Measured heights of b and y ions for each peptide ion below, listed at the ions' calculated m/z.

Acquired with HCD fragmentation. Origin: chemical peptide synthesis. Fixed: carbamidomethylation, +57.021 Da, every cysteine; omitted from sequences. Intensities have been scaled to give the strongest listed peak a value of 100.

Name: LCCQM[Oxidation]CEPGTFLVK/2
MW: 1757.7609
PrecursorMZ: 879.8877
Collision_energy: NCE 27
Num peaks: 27
147.1128 16 y1
246.1812 18 y2
274.1220 30 b2
359.2653 19 y3
434.1526 15 b3
506.3337 15 y4
562.2112 9 b4
599.2858 2 y10^2
607.3813 4 y5
663.3151 3 y11^2
664.4028 6 y6
709.2466 12 b5
743.3304 48 y12^2
761.4556 100 y7
823.3457 23 y13^2
869.2773 4 b6
890.4982 17 y8
998.3199 20 b7
1050.5288 31 y9
1152.3940 2 b9
1197.5642 25 y10
1253.4418 3 b10
1325.6228 11 y11
1400.5101 4 b11
1485.6534 19 y12
1513.5942 4 b12
1612.6626 2 b13

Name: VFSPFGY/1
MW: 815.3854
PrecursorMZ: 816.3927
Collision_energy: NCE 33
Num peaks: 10
182.0812 8 y1
239.1026 8 y2
247.1441 14 b2
334.1761 9 b3
386.1711 27 y3
431.2289 3 b4
483.2238 100 y4
570.2559 32 y5
578.2973 2 b5
635.3188 3 b6

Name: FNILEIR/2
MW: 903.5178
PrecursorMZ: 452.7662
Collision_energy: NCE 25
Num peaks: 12
175.1190 7 y1
262.1186 100 b2
265.6685 1 y4^2
288.2030 26 y2
322.2105 3 y5^2
375.2027 15 b3
379.2320 1 y6^2
417.2456 67 y3
488.2867 1 b4
530.3297 99 y4
643.4138 96 y5
757.4567 31 y6

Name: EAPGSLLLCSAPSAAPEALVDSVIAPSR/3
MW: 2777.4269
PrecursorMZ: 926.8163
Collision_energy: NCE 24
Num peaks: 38
175.1190 4 y1
201.0870 2 b2
262.1510 1 y2
298.1397 40 b3
359.2037 92 y3
430.2408 100 y4
442.1932 2 b5
543.3250 80 y5
555.2773 8 b6
642.3933 16 y6
668.3614 25 b7
677.3723 74 y13^2
712.8908 8 y14^2
729.4254 25 y7
781.4454 26 b8
840.4518 26 y17^2
844.4523 68 y8
875.9703 5 y18^2
919.4863 12 y19^2
941.4761 16 b9
943.5208 48 y9
999.5016 4 y20^2
1028.5081 9 b10
1056.0437 3 y21^2
1056.6047 18 y10
1099.5452 47 b11
1127.6418 8 y11
1196.5980 2 b12
1212.6438 2 y24^2
1256.6844 4 y12
1283.6300 2 b13
1353.7373 48 y13
1424.7744 4 y14
1425.7042 61 b15
1651.7996 2 b17
1679.8962 2 y17
1722.8367 4 b18
1835.9208 3 b19

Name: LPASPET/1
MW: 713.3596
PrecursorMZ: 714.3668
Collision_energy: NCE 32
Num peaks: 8
211.1441 19 b2
249.1081 5 y2
282.1812 13 b3
346.1609 100 y3
369.2133 40 b4
433.1929 33 y4
595.3086 12 b6
601.2828 27 y6

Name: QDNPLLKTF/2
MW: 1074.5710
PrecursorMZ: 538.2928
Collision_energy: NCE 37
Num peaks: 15
166.0863 84 y1
244.0928 57 b2
267.1339 84 y2
358.1357 33 b3
359.7285 40 y6^2
395.2289 100 y3
455.1885 12 b4
455.7533 3 b8^2
508.3130 47 y4
568.2725 9 b5
621.3970 17 y5
681.3566 7 b6
718.4498 41 y6
910.4993 2 b8
947.5197 4 y8

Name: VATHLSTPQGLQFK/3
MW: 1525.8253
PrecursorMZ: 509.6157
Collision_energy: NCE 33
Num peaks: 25
147.1128 12 y1
171.1128 16 b2
272.1605 1 b3
294.1812 29 y2
305.1714 2 b6^2
355.6952 2 b7^2
404.2216 11 b8^2
409.2320 83 y7^2
422.2398 13 y3
459.7558 2 y8^2
496.7616 2 b10^2
522.3035 26 b5
535.3239 9 y4
592.3453 100 y5
609.3355 15 b6
628.3433 5 y11^2
678.8671 2 y12^2
710.3832 27 b7
714.3857 4 y13^2
720.4039 26 y6
817.4567 33 y7
918.5043 3 y8
992.5160 2 b10
1005.5364 6 y9
1118.6205 3 y10

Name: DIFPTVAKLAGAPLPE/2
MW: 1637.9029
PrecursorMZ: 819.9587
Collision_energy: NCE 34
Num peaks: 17
148.0604 1 y1
229.1183 9 b2
245.1132 100 y2
358.1973 1 y3
376.1867 3 b3
455.2500 5 y4
632.3690 2 y13^2
673.3555 1 b6
744.3926 2 b7
895.5247 1 y9
966.5618 2 y10
985.5717 2 b9
1056.6088 2 b10
1166.6780 3 y12
1184.6674 3 b12
1263.7307 3 y13
1394.8042 2 b14

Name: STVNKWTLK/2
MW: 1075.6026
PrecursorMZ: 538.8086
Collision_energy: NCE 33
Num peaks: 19
147.1128 74 y1
189.0870 61 b2
260.1969 25 y2
288.1554 3 b3
361.2445 27 y3
395.2345 17 y6^2
402.1983 7 b4
409.2138 4 b7^2
444.7687 33 y7^2
495.2926 20 y8^2
530.2933 27 b5
547.3239 49 y4
675.4188 35 y5
716.3726 14 b6
789.4617 100 y6
817.4203 20 b7
888.5302 65 y7
930.5043 6 b8
989.5778 2 y8